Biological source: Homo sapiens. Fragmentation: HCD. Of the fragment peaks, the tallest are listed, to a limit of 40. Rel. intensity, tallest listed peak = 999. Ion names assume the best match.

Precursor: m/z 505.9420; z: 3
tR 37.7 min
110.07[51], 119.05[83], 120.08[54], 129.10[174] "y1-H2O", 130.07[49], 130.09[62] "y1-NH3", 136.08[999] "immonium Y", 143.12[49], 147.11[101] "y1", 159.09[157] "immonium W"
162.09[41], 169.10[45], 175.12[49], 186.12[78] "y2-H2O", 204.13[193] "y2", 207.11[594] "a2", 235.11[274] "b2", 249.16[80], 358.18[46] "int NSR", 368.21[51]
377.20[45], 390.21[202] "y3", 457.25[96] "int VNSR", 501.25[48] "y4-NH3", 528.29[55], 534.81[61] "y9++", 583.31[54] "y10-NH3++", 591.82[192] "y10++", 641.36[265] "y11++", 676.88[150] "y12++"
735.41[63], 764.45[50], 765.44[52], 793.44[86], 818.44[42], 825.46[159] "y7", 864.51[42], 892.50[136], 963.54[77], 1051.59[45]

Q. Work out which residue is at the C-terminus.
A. K (lysine).

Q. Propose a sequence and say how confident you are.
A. YAVNSRPPLQWGK (prob. 0.99)